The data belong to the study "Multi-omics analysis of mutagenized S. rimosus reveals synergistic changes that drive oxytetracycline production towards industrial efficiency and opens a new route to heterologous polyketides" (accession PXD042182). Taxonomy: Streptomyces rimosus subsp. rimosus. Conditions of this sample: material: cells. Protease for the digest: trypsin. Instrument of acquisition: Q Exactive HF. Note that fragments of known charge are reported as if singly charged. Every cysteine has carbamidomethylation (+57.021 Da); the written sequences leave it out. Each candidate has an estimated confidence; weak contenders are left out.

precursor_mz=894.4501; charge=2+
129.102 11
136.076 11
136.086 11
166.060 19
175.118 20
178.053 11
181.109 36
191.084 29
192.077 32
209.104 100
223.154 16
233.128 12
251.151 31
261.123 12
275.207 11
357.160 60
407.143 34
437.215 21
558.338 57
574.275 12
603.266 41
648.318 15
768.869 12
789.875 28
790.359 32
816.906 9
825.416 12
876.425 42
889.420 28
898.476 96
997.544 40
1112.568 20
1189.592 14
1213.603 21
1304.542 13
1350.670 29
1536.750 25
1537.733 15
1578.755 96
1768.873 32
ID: HLGEHTDVPAGDIGVGGR at M+1
Posterior probability: 99%
Modifications: none
Elemental formula: C75H119N25O26
Calculated mass: 1785.8758 Da
Matched intensity: 43%
Protein: Glutamate dehydrogenase (gdhA, A0ABY3YYN8)
Location: 169-186
Species: Streptomyces rimosus
Order taken from the database: G3-E4, P9-D12, I13-G17
Marked peaks:
898.476  y10+
558.338  y6+
997.544  y11+
790.359  b7+
251.151  b2+
1350.670  y14+
889.420  b8+
1536.750  y16+
1213.603  y13+
437.215  b4+
175.118  y1+
1112.568  y12+
223.154  a2+
1537.733  b16-H2O+
825.416  y17++
768.869  y16++
574.275  b5+
816.906  y17-NH3++